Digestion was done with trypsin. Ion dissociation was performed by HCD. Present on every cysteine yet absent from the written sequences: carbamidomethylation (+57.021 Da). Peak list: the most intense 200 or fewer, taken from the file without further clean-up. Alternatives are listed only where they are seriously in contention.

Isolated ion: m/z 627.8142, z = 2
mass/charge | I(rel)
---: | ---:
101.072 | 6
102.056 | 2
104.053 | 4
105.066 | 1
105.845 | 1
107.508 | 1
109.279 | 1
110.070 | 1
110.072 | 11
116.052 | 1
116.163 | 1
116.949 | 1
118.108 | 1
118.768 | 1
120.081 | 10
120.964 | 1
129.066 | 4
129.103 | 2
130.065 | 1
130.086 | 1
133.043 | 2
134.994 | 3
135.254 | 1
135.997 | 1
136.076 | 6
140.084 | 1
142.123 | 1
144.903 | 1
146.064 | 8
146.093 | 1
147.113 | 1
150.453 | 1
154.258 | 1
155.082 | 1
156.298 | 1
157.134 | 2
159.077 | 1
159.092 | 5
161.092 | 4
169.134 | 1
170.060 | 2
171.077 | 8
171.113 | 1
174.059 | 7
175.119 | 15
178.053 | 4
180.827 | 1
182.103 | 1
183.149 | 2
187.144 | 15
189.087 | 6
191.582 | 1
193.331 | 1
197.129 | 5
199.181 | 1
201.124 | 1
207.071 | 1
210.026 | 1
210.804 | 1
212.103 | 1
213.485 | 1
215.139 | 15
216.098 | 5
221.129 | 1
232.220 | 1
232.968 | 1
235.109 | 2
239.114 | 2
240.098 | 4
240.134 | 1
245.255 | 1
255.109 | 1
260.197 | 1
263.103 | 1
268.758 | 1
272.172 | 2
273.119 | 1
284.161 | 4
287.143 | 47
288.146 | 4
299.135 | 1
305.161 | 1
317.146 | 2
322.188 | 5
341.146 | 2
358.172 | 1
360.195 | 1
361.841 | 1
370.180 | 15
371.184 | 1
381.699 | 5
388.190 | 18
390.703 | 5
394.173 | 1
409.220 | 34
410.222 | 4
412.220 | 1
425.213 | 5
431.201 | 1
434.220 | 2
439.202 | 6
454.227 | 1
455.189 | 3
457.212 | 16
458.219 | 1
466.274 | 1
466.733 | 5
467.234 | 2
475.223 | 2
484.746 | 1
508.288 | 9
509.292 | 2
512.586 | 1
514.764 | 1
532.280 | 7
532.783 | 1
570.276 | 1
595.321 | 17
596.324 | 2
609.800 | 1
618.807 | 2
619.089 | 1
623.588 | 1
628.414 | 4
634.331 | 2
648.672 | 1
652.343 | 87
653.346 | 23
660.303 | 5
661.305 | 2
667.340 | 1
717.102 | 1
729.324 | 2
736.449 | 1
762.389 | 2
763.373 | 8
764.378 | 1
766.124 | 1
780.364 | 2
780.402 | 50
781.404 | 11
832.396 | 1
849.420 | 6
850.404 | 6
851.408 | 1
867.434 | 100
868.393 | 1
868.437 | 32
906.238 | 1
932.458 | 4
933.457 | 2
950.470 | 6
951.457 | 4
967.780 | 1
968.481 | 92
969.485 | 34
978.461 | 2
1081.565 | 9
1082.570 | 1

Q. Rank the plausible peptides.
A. (ac)-MITSQGSVSFR
Est. probability: 99%

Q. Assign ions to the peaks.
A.
mz,ion
101.072,Imm-Q
104.053,Imm-M
120.081,Imm-F
146.064,a1
161.092,int TS-28
171.077,int TS-18
174.059,b1
175.119,y1
187.144,int IT-28
189.087,int TS
197.129,int IT-18
215.139,int IT
216.098,int SQ
235.109,int SF
255.109,int SQG-18
273.119,int SQG
287.143,b2
288.146,b2 13C
299.135,int TSQ-18
305.161,y2-17
317.146,int TSQ
322.188,y2
360.195,a3
370.180,b3-18
371.184,b3-18 13C
381.699,y7-18^2+
388.190,b3
390.703,y7^2+
409.220,y3
410.222,y3 13C
425.213,y8-18^2+
434.220,y8^2+
457.212,b4-18
458.219,b4-18 13C
475.223,b4
484.746,y9^2+
508.288,y4
509.292,y4 13C
532.280,y10-18^2+
532.783,y10-18^2+ 13C
595.321,y5
596.324,y5 13C
618.807,p-18^2+
634.331,y6-18
652.343,y6
653.346,y6 13C
660.303,b6
661.305,b6 13C
729.324,b7-18
762.389,y7-18
763.373,y7-17
764.378,y7-17 13C
780.402,y7
781.404,y7 13C
849.420,y8-18
850.404,y8-17
851.408,y8-17 13C
867.434,y8
868.437,y8 13C
950.470,y9-18
951.457,y9-17
968.481,y9
969.485,y9 13C
1081.565,y10
1082.570,y10 13C

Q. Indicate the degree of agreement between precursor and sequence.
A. Taking 627.8110 as the calculated m/z, the error equals +5.1 ppm.

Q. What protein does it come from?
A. Zinc finger protein 37A (ZNF37A, P17032), residues 1 to 11.

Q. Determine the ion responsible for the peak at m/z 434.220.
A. m/z 434.220 is labelled y8^2+, which refers to the last 8 residues (SQGSVSFR), charge 2+.